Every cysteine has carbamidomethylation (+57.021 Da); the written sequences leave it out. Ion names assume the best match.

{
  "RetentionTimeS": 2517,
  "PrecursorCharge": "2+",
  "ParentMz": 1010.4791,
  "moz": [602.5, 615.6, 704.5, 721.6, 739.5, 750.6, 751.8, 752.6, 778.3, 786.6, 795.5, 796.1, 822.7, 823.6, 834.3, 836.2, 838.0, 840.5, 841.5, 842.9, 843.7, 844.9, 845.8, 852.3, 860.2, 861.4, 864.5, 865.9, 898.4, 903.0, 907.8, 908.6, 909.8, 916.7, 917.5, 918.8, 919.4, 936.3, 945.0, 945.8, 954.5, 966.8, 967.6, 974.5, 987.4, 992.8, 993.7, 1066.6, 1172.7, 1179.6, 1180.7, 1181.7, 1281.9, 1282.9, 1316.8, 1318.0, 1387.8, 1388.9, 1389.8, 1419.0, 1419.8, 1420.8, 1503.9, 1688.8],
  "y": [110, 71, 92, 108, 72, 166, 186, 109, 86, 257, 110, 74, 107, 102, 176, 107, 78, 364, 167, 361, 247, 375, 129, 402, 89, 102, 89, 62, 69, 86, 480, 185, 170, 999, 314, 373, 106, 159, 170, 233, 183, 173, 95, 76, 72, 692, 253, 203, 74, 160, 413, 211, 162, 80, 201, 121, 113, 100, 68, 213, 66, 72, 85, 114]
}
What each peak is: b7+ = 602.5 | y6-H2O+ = 615.6 | y7+ = 704.5 | b8+ = 739.5 | y14-H2O++ = 750.6 | b16++ = 795.5 | y17-H2O++ = 836.2 | b9+ = 840.5 | y17++ = 844.9 | b17++ = 852.3 | b18++ = 916.7 | y18++ = 918.8 | b19++ = 945.0 | y9+ = 954.5 | b11+ = 1066.6 | b12+ = 1179.6 | y11+ = 1180.7 | y11+ isotope = 1181.7 | b13+ = 1316.8 | b14+ = 1387.8 | b14+ isotope = 1388.9 | y17+ = 1688.8
Assignment: SPFGGGVHTPELHADSLEGL
Conf.: strong
Cleavages seen: 13 of 19 | Neutral mass: 2018.944 Da | Specificity: one end was not made by the enzyme

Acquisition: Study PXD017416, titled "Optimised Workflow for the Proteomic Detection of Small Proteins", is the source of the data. Taxon: Bacillus subtilis subsp. subtilis str. 168. Conditions of this sample: strain: 168 trp+; material: cells (intracellular proteins); extract: Arg-C digest; method: LTQ Orbitrap Elite, CID. Peptides were fragmented with CID. Expect fragment mass errors of up to 0.5 m/z.